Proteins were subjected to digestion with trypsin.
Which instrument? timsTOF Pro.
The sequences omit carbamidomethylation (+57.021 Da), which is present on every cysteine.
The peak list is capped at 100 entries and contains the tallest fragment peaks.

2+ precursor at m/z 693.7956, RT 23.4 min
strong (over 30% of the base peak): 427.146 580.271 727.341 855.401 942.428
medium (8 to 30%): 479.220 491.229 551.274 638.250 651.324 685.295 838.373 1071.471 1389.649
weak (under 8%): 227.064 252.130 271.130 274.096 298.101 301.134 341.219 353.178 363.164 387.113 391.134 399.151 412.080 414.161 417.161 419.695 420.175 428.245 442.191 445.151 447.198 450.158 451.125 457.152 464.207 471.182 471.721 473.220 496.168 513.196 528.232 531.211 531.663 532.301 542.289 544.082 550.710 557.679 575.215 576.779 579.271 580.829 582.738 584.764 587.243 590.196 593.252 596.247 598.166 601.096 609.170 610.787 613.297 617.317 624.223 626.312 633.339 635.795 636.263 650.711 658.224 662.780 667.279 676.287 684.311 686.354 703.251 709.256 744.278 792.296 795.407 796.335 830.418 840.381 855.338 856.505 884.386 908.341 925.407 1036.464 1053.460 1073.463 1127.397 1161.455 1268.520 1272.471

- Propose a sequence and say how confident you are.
  #1 EDAESQFTCTAK	99%

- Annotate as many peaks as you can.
  - b2-H2O, 227.064
- b3-H2O, 298.101
- internal SQF, 363.164
- a4, 417.161
- y7-NH3^2, 419.695
- b4-H2O, 427.146
- b4, 445.151
- y8^2, 471.721
- y4, 479.220
- y5, 580.271
- y6, 727.341
- y7-NH3, 838.373
- y7, 855.401
- b8, 908.341
- y8-NH3, 925.407
- y8, 942.428
- y9-H2O, 1053.460
- y9, 1071.471